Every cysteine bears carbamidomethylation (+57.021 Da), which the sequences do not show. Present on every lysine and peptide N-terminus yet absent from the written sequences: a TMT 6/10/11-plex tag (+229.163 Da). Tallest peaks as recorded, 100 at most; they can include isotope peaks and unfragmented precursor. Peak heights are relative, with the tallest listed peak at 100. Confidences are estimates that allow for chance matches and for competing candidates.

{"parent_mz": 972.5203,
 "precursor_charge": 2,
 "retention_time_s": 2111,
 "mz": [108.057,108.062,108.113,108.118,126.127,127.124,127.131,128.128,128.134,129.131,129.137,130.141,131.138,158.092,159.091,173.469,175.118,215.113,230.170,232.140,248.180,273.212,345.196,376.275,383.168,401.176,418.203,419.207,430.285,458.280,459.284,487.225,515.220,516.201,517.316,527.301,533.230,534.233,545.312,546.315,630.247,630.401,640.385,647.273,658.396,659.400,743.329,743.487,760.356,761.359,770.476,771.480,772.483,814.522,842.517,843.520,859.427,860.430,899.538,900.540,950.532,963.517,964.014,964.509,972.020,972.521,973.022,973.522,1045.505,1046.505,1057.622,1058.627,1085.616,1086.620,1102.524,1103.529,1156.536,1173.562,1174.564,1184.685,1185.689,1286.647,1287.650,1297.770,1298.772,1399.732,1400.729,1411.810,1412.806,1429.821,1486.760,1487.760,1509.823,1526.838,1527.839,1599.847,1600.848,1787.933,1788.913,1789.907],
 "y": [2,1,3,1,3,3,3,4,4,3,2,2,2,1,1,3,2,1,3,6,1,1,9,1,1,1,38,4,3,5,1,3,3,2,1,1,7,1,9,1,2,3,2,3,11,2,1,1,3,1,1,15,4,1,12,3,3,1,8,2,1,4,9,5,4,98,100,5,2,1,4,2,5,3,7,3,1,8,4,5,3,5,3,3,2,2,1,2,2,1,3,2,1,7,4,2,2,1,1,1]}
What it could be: {"DLSLLAGWVLNN(deam)GEGR": "99%"}
Elemental formula: C83[13C]4H139N22[15N]O27 | Precursor error: -2.8 ppm | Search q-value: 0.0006 | Source protein: Amidohydrolase-related domain-containing protein (CTHT_0019320, G0S318) | Protein positions: 910-925 | Organism: Chaetomium thermophilum | Order taken from the database: G13-E14
Interpreted peaks:
175.118 y1
232.140 y2
418.203 y4
533.230 y5
647.273 y6
760.356 y7
859.427 y8
1045.505 y9
1102.524 y10
1173.562 y11
1286.647 y12
1399.732 y13
1486.760 y14
1599.847 y15
345.196 b1
458.280 b2
545.312 b3
658.396 b4
771.480 b5
842.517 b6
899.538 b7
1085.616 b8
1184.685 b9
1297.770 b10
1411.810 b11
1526.838 b12
158.092 y1-17
215.113 y2-17
401.176 y4-17
515.220 y5-18
516.201 y5-17
630.247 y6-17
743.329 y7-17
1156.536 y11-17
527.301 b3-18
640.385 b4-18
1509.823 b12-17
430.285 a2
517.316 a3
630.401 a4
743.487 a5
814.522 a6
1057.622 a8
963.517 prec-18(2+)
964.014 prec-17(2+)
972.521 prec(2+)
159.091 imm W
230.170 cleaved tag
126.127 reporter ion
127.124 reporter ion
127.131 reporter ion
128.128 reporter ion
128.134 reporter ion
129.131 reporter ion
129.137 reporter ion
130.141 reporter ion
131.138 reporter ion
419.207 y4 M+1
459.284 b2 M+1
534.233 y5 M+1
546.315 b3 M+1
659.400 b4 M+1
761.359 y7 M+1
772.483 b5 M+1
843.520 b6 M+1
860.430 y8 M+1
900.540 b7 M+1
964.509 prec-17(2+) M+1
973.022 prec(2+) M+1
973.522 prec(2+) M+2
1046.505 y9 M+1
1058.627 a8 M+1
1086.620 b8 M+1
1103.529 y10 M+1
1174.564 y11 M+1
1185.689 b9 M+1
1287.650 y12 M+1
1298.772 b10 M+1
1400.729 y13 M+1
1412.806 b11 M+1
1487.760 y14 M+1
1527.839 b12 M+1
1600.848 y15 M+1

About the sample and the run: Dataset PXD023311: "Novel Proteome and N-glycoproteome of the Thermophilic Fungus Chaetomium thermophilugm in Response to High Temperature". The sample was prepared from Thermochaetoides thermophila. Experimental condition: strain: CGMCC 3.17990; material: mycelium; medium: CCM medium; time: 3 days growth; temperature: 30, 50 and 55 °C mixed in one TMT set; fraction: 9. Proteins were subjected to digestion with trypsin. Data were collected with HCD fragmentation on Q Exactive Plus.